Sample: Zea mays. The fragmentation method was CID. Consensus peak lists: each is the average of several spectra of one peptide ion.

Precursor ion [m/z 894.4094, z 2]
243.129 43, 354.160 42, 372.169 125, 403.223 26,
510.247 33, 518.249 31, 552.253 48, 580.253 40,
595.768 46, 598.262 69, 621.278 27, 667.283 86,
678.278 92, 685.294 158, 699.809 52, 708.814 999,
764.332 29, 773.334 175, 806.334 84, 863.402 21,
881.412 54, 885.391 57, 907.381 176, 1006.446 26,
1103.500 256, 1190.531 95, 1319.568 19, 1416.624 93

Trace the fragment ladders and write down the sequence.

The precursor's neutral mass is 1786.804 Da, given m/z 894.4094 and charge 2+.

y series, read from the C-terminus, starting from water plus a proton (19.018):
y(n) 403.223: +384.205 = residues left unassigned
y(n) 518.249: +115.026 = D
y(n) 678.278: +160.029 = a gap that fits C + G (order open)
y(n) 806.334: +128.056 = Q
y(n) 907.381: +101.047 = T
y(n) 1006.446: +99.065 = V
y(n) 1103.500: +97.054 = P
y(n) 1190.531: +87.031 = S
y(n) 1319.568: +129.037 = E
y(n) 1416.624: +97.056 = P
Last y ion to MH+: 371.19 = residues left unassigned

We read the b series from the N-terminus, starting from a proton (1.007):
b2 243.129: +242.122 = a gap that fits E + L/I, or K + N (order open)
b3 372.169: +129.040 = E
b5 598.262: +226.093 = a gap that fits E + P (order open)
b6 685.294: +87.032 = S
b8 881.412: +196.118 = a gap that fits P + V (order open)

Partial sequence: [gap 242.122]EPESPVTQ[gap 160.029]D[gap 384.205].

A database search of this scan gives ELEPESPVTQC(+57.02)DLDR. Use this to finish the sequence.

- EL: calculated 242.127, observed 242.122
- C(+57.02): calculated 160.031, observed 160.029
- LDR: calculated 384.212, observed 384.205
Whole peptide: calculated 1786.804 Da, measured 1786.804.

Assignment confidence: almost certain, 99%
Interpreted peaks: 708.814 is y12 2+; 1103.500 is y9; 907.381 is y7; 773.334 is y13 2+; 685.294 is b6; 372.169 is b3; 1190.531 is y10; 1416.624 is y12; 678.278 is y5; 667.283 is b6-H2O; 806.334 is y6; 598.262 is b5; 885.391 is p-H2O 2+; 881.412 is b8; 699.809 is y12-H2O 2+; 552.253 is y9 2+; 595.768 is y10 2+; 243.129 is b2; 354.160 is b3-H2O; 580.253 is b5-H2O; 510.247 is int(PESPV); 518.249 is y4; 764.332 is b7-H2O; 403.223 is y3; 1006.446 is y8; 863.402 is b8-H2O; 1319.568 is y11